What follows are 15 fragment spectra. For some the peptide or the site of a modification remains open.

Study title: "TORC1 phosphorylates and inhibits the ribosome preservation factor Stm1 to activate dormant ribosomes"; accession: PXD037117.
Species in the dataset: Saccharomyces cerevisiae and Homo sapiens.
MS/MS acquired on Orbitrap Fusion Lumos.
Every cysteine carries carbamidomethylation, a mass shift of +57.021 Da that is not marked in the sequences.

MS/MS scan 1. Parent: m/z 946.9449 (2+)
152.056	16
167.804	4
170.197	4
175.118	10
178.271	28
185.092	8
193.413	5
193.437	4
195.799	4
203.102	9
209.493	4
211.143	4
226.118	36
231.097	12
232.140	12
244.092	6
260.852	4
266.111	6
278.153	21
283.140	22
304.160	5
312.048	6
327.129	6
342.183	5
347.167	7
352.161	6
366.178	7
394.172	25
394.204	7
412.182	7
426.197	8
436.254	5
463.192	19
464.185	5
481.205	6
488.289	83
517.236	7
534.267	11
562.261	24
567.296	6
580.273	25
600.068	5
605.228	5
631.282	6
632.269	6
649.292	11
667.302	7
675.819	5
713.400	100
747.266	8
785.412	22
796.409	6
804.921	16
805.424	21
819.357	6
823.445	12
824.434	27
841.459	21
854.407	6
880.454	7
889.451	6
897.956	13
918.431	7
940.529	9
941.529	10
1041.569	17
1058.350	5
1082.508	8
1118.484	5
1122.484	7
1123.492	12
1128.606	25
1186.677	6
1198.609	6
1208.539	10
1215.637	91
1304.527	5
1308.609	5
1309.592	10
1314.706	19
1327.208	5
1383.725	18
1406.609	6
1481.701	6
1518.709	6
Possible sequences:
#1 EGPQS(ph)VSSTVQPQPIMK | secure, 99%
Modifications: phosphorylation on S5
Intensity explained: 61%
Ions assigned:
int. PI	211.14
int. PQ	226.12
b3-H2O	266.11
y2	278.15
int. GPQ	283.14
int. PIM	342.18
b4-H2O	394.17
b4	412.18
int. PQPI	436.25
b5-H3PO4	481.21
y4	488.29
int. PQPIM	567.30
b6-H3PO4	580.27
b7-H3PO4	667.30
y6	713.40
b7-H2O	747.27
y15-H3PO4++	804.92
y15-H3PO4++ isotope	805.42
y7-NH3	824.43
y7	841.46
precursor-H3PO4++	897.96
y8	940.53
y8 isotope	941.53
y9	1041.57
b11-H3PO4	1082.51
y10	1128.61
y11-NH3	1198.61
y11	1215.64
y12	1314.71
y13-H3PO4	1383.73
y13	1481.70

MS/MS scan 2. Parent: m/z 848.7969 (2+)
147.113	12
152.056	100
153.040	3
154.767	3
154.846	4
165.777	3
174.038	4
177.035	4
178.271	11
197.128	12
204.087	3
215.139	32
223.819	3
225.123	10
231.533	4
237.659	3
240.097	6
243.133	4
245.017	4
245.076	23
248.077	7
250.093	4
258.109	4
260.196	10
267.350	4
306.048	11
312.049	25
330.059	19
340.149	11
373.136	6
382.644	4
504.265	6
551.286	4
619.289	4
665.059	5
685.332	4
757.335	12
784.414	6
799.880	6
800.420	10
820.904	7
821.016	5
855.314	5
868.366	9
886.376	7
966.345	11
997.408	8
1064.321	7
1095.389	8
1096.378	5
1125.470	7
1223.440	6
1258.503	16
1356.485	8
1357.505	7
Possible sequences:
#1 EIDEQES(ph)S(ph)DDELK | secure, 99%
Modifications: phosphorylation on S7 and phosphorylation on S8
Intensity explained: 23%
Ions assigned:
y1	147.11
a2	215.14
b2-H2O	225.12
b2	243.13
y2	260.20
b3-H2O	340.15
int. DEQ	373.14
y4	504.27
y5	619.29
y7-H3PO4	855.31
y8-H2O	1064.32
y11-H3PO4	1356.49
y11-H3PO4 isotope	1357.51

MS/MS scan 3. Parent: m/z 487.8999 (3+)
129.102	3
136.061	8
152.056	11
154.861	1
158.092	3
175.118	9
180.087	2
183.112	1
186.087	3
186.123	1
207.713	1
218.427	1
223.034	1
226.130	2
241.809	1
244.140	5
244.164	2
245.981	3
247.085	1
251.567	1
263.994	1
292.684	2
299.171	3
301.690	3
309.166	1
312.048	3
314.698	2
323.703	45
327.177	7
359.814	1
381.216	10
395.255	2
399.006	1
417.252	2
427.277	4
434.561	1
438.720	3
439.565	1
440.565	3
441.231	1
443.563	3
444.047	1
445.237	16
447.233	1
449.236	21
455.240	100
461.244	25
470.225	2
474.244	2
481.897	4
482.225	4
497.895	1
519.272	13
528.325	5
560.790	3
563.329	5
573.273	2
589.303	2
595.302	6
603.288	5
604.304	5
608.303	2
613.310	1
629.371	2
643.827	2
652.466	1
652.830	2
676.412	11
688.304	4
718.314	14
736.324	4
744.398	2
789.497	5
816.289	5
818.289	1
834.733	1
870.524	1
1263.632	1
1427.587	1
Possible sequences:
#1 RST(ph)FEDTTLRR | probable, 95%
Modifications: phosphorylation on T3
Intensity explained: 57%
Ions assigned:
y1-NH3	158.09
y1	175.12
b2-H2O	226.13
b2	244.14
y5-H2O++	314.70
y5++	323.70
b3-H3PO4	327.18
y6++	381.22
y3-NH3	427.28
precursor-H3PO4+++	455.24
b4-H3PO4	474.24
precursor-H2O+++	481.90
precursor-NH3+++	482.23
y8++	519.27
y4-NH3	528.33
y9-H3PO4++	560.79
b10-H3PO4++	595.30
b5-H3PO4	603.29
y10-H3PO4++	604.30
y5-NH3	629.37
b6-H3PO4	718.31
y6-NH3	744.40
b6	816.29

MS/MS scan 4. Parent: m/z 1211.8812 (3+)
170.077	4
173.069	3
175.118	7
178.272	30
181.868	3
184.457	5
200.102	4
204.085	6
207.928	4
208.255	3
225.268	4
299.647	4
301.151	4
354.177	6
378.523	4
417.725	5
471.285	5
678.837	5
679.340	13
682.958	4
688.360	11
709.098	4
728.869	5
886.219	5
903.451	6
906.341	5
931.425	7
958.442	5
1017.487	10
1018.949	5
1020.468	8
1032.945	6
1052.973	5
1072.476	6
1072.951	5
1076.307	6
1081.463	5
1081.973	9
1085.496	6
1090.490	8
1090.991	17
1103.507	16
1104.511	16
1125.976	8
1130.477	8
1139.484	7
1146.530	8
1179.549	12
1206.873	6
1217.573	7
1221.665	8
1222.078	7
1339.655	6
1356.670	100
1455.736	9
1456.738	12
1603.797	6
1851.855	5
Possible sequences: no peptide assigned

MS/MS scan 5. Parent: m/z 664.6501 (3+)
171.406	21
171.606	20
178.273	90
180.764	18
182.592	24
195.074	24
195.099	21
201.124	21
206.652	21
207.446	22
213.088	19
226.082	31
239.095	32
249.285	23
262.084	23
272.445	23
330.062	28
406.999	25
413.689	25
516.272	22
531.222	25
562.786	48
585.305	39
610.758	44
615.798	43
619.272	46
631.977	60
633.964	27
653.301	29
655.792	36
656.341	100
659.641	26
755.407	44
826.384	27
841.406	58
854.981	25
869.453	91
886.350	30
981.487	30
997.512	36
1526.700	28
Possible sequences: no reliable match

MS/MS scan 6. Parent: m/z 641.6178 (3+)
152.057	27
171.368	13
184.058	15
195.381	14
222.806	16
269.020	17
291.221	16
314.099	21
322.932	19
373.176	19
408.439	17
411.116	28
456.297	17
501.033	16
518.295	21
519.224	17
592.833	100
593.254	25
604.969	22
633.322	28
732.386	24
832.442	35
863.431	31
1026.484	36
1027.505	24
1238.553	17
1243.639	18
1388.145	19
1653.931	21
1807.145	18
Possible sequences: not identified

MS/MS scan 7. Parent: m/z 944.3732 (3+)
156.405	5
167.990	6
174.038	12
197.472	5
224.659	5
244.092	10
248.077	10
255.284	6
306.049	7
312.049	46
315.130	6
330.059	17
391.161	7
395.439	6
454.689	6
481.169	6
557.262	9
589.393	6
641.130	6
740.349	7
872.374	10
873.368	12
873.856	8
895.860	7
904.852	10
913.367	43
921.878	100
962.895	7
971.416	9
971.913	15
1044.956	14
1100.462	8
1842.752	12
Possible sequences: unassigned

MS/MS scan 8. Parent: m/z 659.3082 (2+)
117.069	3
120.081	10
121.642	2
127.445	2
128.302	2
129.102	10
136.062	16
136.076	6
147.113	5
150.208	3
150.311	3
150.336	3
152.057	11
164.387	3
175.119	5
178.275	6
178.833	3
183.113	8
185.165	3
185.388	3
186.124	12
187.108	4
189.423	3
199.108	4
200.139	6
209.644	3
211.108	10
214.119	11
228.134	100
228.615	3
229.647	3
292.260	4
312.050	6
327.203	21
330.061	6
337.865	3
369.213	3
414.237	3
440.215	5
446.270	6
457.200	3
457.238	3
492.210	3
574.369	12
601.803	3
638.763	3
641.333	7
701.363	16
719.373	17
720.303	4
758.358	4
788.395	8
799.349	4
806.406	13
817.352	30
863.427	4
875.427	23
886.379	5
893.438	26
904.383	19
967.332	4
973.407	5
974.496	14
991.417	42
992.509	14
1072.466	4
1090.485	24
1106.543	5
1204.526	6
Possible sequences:
#1 INVSSPFSS(ph)ATK | uncertain, 40%
#2 INVSSPFSSAT(ph)K | outside chance, 30%
#3 INVSSPFS(ph)SATK | outside chance, 25%
Same sequence; the site is what is uncertain.
Ions assigned (top candidate):
immonium F	120.08
y1-H2O	129.10
y1	147.11
int. NV-CO	186.12
int. VS	187.11
a2	200.14
b2-NH3	211.11
int. NV	214.12
b2	228.13
b3	327.20
b4	414.24
y7-H3PO4	719.37
y6	720.30
y8-H3PO4	806.41
y7	817.35
y8-H2O	886.38
y9-H3PO4	893.44
y8	904.38
y9-H2O	973.41
y9	991.42
y10-H3PO4	992.51
y10-H2O	1072.47
y10	1090.49
y11-H3PO4	1106.54
y11	1204.53

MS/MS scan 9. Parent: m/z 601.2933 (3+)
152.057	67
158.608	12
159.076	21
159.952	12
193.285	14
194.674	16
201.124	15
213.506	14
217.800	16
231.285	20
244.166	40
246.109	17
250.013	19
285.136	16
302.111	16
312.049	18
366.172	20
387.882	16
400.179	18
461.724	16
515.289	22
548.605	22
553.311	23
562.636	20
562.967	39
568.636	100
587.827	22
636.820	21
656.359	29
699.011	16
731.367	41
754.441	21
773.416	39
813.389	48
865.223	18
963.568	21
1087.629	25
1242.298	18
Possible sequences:
#1 SASFHSPVHNTLLS(ph)PK | probable, 95%
Modifications: phosphorylation on S14
Intensity explained: 44%
Ions assigned:
b2	159.08
y2	244.17
b3	246.11
int. FH	285.14
y14+++	548.61
precursor-H3PO4+++	568.64
y11-H3PO4++	587.83
y11++	636.82
y12-H3PO4++	656.36
y7-H3PO4	754.44
y14-H3PO4++	773.42
b8	813.39
y10-H3PO4	1087.63

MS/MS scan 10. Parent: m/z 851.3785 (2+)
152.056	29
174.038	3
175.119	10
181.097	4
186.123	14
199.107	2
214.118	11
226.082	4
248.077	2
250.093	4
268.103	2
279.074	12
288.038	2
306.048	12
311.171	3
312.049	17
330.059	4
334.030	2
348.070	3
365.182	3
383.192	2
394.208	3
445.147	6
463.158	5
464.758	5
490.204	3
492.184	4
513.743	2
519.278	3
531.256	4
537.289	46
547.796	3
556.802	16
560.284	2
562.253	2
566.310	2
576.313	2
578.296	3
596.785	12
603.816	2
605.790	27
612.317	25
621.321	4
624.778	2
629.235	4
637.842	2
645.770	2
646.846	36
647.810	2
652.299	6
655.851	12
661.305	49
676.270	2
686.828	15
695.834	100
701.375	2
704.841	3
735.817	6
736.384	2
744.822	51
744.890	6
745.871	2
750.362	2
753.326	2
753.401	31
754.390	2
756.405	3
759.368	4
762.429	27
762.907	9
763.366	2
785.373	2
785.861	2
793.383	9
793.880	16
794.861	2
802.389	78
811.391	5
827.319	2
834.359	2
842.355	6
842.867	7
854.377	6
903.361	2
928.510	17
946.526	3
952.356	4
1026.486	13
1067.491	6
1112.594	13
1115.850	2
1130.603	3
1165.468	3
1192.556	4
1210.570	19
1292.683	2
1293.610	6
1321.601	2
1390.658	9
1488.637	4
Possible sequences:
#1 NVPT(ph)PSPS(ph)PKPQHR | secure, 99%
Modifications: phosphorylation on T4 and phosphorylation on S8
Intensity explained: 57%
Ions assigned:
y1	175.12
a2	186.12
b2	214.12
int. PT(ph)	279.07
b3	311.17
b4-H3PO4	394.21
int. PT(ph)PS	463.16
y8-H3PO4++	464.76
int. PS(ph)PK	490.20
b4	492.18
y8++	513.74
y4-H2O	519.28
y4	537.29
y10-H3PO4++	556.80
b6-H3PO4	578.30
y10-H2O++	596.79
y10++	605.79
b6	676.27
y12-H3PO4++	695.83
y12-H2O++	735.82
y12++	744.82
y6	762.43
precursor-H3PO4++	802.39
precursor-NH3++	842.87
y8-H3PO4	928.51
y8	1026.49
b10-H3PO4	1067.49
y10-H3PO4	1112.59
b10	1165.47
y10-H2O	1192.56
y10	1210.57
y11-H3PO4	1293.61
y12-H3PO4	1390.66
y12	1488.64

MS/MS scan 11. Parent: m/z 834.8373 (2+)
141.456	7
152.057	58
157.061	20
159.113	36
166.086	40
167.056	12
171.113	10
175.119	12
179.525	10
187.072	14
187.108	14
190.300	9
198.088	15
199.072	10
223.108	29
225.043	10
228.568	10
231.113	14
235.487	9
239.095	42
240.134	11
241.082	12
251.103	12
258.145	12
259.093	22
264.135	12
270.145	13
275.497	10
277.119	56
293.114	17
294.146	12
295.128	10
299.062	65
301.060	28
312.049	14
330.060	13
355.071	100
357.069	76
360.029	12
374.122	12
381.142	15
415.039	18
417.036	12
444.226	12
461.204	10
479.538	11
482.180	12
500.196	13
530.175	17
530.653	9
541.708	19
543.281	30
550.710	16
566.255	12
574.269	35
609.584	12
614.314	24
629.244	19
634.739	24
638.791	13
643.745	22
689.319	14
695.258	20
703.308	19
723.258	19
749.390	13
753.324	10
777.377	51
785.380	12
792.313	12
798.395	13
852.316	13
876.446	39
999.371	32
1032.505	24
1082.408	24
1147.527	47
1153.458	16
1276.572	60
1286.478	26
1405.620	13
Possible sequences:
#1 KELGDAYVS(ph)SDEEF | uncertain, 55%
#2 KELGDAYVSS(ph)DEEF | uncertain, 45%
Same sequence; the site is what is uncertain.
Ions assigned (top candidate):
y1	166.09
b2-H2O	240.13
b2	258.15
y2-H2O	277.12
y2	295.13
int. DEE	374.12
b5	543.28
b11-H3PO4++	574.27
b6	614.31
b12-H3PO4++	638.79
y6-H3PO4	695.26
b13-H3PO4++	703.31
a7	749.39
b7	777.38
b8	876.45
b10-H3PO4	1032.51
b11-H3PO4	1147.53
b12-H3PO4	1276.57
b13-H3PO4	1405.62

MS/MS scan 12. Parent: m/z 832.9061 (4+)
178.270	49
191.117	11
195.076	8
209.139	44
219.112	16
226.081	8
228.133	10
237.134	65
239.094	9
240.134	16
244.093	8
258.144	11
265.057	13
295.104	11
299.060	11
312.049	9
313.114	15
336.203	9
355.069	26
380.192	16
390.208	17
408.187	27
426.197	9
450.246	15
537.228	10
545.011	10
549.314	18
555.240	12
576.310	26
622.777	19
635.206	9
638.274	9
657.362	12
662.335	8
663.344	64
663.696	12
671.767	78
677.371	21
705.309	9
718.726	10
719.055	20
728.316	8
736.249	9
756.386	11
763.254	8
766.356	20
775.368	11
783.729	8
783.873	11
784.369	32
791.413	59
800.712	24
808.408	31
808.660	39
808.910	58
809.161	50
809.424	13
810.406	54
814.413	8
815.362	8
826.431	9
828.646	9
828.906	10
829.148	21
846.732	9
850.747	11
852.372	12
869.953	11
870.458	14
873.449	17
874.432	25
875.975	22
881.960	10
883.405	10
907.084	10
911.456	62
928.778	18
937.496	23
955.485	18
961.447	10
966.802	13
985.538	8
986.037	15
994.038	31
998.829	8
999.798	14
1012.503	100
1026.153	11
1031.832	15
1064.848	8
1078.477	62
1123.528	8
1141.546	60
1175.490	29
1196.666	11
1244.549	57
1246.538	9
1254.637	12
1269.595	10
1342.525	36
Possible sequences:
#1 HVVNVQNPPKQEVFEKIPS(ph)PEFNSNNEK | secure, 99%
Modifications: phosphorylation on S19
Intensity explained: 41%
Ions assigned:
a2	209.14
b2	237.13
y2-H2O	258.14
b3	336.20
b4	450.25
b5	549.31
y11-H3PO4++	622.78
y11++	671.77
b6	677.37
y6	705.31
y12++	728.32
b7	791.41
precursor-H3PO4++++	808.41
precursor-H3PO4++++ isotope	808.66
precursor-H3PO4++++ 2nd isotope	808.91
precursor-H3PO4++++ 3rd isotope	809.16
precursor-NH3++++	828.65
precursor-NH3++++ isotope	828.91
precursor-NH3++++ 2nd isotope	829.15
y21+++	846.73
y7	852.37
b8-H2O	870.46
b15++	873.45
b16++	937.50
b17++	994.04
y9	1078.48
y11-H3PO4	1244.55
y21++	1269.60
y11	1342.53

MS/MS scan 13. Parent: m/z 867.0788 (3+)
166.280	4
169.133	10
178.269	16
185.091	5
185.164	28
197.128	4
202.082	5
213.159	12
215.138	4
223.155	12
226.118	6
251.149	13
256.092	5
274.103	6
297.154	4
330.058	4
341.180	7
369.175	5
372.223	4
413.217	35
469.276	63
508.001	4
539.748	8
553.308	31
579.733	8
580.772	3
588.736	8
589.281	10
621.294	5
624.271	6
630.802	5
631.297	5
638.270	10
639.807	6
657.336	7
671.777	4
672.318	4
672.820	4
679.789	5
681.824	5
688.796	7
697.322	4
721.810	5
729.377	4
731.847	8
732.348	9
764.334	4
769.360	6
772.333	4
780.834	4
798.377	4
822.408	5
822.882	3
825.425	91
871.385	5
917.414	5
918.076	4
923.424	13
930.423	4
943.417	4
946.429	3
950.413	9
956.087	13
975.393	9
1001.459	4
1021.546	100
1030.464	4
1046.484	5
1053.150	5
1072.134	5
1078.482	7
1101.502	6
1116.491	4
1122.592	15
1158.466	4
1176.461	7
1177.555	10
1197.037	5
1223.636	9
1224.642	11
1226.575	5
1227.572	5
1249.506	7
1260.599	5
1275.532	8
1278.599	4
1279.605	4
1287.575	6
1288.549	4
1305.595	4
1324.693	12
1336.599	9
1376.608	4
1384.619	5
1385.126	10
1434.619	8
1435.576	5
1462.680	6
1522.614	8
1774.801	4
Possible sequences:
#1 NSIS(ph)QHDLSNVTTTPVPAGMPPQK | probable, 85%
#2 NS(ph)ISQHDLSNVTTTPVPAGMPPQK | outside chance, 10%
Same sequence; the site is what is uncertain.
Modifications: phosphorylation on S4
Intensity explained: 54%
Ions assigned (top candidate):
int. PV-CO	169.13
int. PV	197.13
b2	202.08
int. PQ	226.12
b3-H2O	297.15
y3	372.22
y8++	413.22
y4	469.28
b10-H3PO4++	539.75
b10-H2O++	579.73
b10++	588.74
b11-H3PO4++	589.28
b11++	638.27
b12-H3PO4++	639.81
y6	657.34
b12-H2O++	679.79
b12++	688.80
b7-H3PO4	764.33
b14-H2O++	780.83
y8	825.43
b8	975.39
y10	1021.55
b10-H3PO4	1078.48
y11	1122.59
b10-H2O	1158.47
b10	1176.46
b11-H3PO4	1177.56
y12	1223.64
y12 isotope	1224.64
b11	1275.53
b12-H3PO4	1278.60
b12-H3PO4 isotope	1279.61
y13	1324.69
b16	1774.80

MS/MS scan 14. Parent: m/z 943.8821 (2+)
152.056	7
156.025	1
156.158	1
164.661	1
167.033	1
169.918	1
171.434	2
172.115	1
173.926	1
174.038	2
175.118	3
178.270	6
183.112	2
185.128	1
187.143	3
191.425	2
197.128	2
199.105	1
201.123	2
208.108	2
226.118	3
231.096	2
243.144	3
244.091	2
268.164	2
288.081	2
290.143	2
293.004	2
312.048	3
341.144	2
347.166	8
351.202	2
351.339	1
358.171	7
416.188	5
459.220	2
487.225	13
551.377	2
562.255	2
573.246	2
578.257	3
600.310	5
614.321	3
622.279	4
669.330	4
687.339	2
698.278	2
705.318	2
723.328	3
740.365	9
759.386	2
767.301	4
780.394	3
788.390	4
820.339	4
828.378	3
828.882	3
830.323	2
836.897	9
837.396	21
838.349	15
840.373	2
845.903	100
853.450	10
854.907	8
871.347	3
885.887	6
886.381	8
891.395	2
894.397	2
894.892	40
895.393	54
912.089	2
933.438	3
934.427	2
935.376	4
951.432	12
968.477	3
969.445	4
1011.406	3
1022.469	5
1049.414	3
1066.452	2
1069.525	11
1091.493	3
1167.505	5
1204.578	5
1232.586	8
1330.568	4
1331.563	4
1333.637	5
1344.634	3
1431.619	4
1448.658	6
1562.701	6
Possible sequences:
#1 KNDTYTDLAS(ph)IAS(ph)GRD | secure, 99%
Modifications: phosphorylation on S10 and phosphorylation on S13
Intensity explained: 43%
Ions assigned:
b2-NH3	226.12
b2	243.14
y2	290.14
b3-NH3	341.14
y3	347.17
b3	358.17
y4-H3PO4	416.19
b4	459.22
y5-H3PO4	487.23
y6-H3PO4	600.31
b5	622.28
y6	698.28
b6-H2O	705.32
b6	723.33
y7-H3PO4	767.30
b7-H2O	820.34
b15-H3PO4++	828.38
b15-H3PO4++ isotope	828.88
b7	838.35
precursor-H3PO4++	894.89
precursor-H3PO4++ isotope	895.39
b8-H2O	933.44
b8-NH3	934.43
precursor-NH3++	935.38
b8	951.43
b9	1022.47
y9	1049.41
y10-H3PO4	1066.45
b10-H3PO4	1091.49
y11-H3PO4	1167.51
b11-H3PO4	1204.58
y12-H3PO4	1330.57
y12-H3PO4 isotope	1331.56
y13-H3PO4	1431.62

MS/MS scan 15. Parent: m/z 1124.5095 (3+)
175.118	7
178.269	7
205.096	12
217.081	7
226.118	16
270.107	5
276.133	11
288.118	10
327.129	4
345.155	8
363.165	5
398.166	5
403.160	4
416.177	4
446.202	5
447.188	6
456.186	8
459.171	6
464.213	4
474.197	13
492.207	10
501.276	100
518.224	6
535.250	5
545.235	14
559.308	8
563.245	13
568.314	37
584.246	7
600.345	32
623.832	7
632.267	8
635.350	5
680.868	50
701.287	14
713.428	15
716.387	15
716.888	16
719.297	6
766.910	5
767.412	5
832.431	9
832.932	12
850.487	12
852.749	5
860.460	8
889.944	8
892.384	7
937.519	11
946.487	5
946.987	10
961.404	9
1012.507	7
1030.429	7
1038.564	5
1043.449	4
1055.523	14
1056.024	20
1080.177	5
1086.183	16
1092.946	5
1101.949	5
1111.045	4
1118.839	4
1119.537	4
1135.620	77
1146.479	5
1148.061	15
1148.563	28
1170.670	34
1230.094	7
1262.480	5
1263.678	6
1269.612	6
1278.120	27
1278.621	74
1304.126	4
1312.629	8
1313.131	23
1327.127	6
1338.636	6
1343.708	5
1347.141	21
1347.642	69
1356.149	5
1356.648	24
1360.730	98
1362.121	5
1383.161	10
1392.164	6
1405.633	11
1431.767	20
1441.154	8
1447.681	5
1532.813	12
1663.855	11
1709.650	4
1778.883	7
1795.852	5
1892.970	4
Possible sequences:
#1 FGASEASS(ph)PYGQSMLDMTAPQPTSHIVPTQR | probable, 95%
Modifications: phosphorylation on S8
Intensity explained: 72%
Ions assigned:
y1	175.12
b2	205.10
int. SE	217.08
int. PQ	226.12
int. ASE-H2O	270.11
b3	276.13
int. ASE	288.12
b4-H2O	345.16
b4	363.17
int. PYGQ	446.20
int. SMLD	447.19
a5	464.21
b5-H2O	474.20
b5	492.21
y4	501.28
a6	535.25
b6-H2O	545.24
y10-H2O++	559.31
b6	563.25
y10++	568.31
y5	600.35
y11-NH3++	623.83
b7-H2O	632.27
int. PTSHIV	635.35
y12++	680.87
y6	713.43
y13++	716.39
y13++ isotope	716.89
b8-H3PO4	719.30
y14++	766.91
y14++ isotope	767.41
y15++	832.43
y15++ isotope	832.93
y7	850.49
y16++	889.94
y8	937.52
y17++	946.49
y17++ isotope	946.99
y9	1038.56
y19++	1055.52
y19++ isotope	1056.02
y20-NH3++	1111.05
precursor-NH3+++	1118.84
y10	1135.62
y21++	1148.06
y21++ isotope	1148.56
b12	1262.48
y11	1263.68
y23-NH3++	1269.61
y23++	1278.12
y23++ isotope	1278.62
y24-H3PO4++	1312.63
y24-H3PO4++ isotope	1313.13
y12-NH3	1343.71
y25-H3PO4++	1356.15
y12	1360.73
y13	1431.77
y14	1532.81
y15	1663.86
y16	1778.88